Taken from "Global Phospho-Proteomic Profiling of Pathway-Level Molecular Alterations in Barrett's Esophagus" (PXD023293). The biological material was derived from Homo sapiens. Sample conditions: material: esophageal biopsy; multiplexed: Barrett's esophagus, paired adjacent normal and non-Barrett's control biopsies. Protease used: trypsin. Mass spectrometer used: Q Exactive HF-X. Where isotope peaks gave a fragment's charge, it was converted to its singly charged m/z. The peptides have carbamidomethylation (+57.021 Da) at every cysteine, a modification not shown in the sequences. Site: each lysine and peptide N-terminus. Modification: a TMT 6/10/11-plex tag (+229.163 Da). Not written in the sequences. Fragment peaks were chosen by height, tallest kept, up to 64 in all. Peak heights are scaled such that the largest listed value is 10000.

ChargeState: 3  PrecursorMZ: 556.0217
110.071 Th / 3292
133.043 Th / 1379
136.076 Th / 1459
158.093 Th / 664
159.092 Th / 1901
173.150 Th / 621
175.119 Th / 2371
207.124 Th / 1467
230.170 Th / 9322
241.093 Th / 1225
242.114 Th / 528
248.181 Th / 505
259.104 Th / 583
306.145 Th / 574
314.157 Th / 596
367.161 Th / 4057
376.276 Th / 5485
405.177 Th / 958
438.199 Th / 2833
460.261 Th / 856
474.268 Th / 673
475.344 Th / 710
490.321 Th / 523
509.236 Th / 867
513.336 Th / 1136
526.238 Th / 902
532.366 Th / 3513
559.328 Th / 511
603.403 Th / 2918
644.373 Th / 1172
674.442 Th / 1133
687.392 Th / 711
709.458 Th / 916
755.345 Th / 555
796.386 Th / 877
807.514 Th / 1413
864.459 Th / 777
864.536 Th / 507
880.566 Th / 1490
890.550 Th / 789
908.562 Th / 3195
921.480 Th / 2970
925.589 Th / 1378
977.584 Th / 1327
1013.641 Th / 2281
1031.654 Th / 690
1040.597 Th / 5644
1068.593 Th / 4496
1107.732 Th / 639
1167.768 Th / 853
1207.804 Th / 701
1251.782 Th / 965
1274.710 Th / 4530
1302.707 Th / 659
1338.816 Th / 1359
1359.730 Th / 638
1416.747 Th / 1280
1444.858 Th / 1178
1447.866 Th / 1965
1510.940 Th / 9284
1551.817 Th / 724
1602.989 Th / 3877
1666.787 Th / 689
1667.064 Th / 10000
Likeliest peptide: TEVQVFKK (fairly confident)
Molecular formula: C69[13C]12H135N14[15N]3O19; Precursor error: -0.1 ppm; Matched intensity: 14%; Bond coverage: 4 of 7; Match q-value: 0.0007; From protein: Exocyst complex component 2 (EXOC2, Q96KP1); Location: 316-323; Protein's organism: Homo sapiens; Neutral mass: 1665.043 Da; Order not fixed by the main ion series: T1-E2, V5-K7
Marked peaks: 230.170 [tag ion], 376.276 [y1], 460.261 [b2], 687.392 [b4], 1107.732 [y5], 559.328 [b3]